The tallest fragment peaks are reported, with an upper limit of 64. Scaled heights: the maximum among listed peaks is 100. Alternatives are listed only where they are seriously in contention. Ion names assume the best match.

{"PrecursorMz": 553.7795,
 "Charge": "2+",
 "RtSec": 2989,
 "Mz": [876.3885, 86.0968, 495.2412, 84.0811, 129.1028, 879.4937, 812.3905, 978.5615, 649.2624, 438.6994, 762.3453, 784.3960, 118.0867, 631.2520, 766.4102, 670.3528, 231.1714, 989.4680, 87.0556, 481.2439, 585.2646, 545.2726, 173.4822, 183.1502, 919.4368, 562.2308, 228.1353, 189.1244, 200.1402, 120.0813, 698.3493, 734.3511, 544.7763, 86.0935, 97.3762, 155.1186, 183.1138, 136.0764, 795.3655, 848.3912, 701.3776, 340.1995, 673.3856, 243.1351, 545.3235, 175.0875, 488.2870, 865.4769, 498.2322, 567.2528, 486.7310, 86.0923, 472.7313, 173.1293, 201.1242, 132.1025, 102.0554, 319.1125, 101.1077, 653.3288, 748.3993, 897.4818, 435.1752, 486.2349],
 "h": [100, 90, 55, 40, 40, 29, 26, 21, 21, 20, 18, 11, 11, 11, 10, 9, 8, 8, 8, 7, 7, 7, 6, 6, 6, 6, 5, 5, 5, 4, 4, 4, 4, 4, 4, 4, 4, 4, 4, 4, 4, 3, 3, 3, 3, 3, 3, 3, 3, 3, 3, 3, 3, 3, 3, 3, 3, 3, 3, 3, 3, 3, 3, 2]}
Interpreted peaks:
118.09 → y1
231.17 → y2
562.23 → b4
649.26 → b5
762.35 → b6
876.39 → b7
438.70 → b7^2
989.47 → b8
495.24 → b8^2
498.23 → b4-CH4SO
585.26 → b5-CH4SO
631.25 → b5-H2O
698.35 → b6-CH4SO
812.39 → b7-CH4SO
486.23 → b8-H2O^2
486.73 → b8-NH3^2
734.35 → a6
848.39 → a7
544.78 → parent-H2O^2
545.27 → parent-NH3^2
173.13 → int(SL-CO)
183.11 → int(SL-H2O)
200.14 → int(LN-CO)
201.12 → int(SL)
228.14 → int(LN)
86.10 → Imm-L/I
87.06 → Imm-N
102.06 → Imm-E
Match: RM(ox)EESLNIV
Posterior probability: 99%
Backbone bonds with an ion: 5 of 8
Protein match: Vacuolar fusion protein CCZ1 homolog (CCZ1, P86791)
Residues whose order the peaks leave open: R1-E4

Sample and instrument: Sample source (organism): Homo sapiens. Conditions of this sample: run type: fraction series; strain: SK-N-MC expressing HLA-A*02:01; material: cells; health: Ewing sarcoma; treatment: interferon gamma; dose: 100 IU/mL; time: 24 h; extract: HLA class I peptides (bb7.2 immunoprecipitation); fraction: 10. Digestion: none; peptides measured without protease treatment. For these measurements the instrument was Orbitrap Fusion and fragmentation was done by HCD.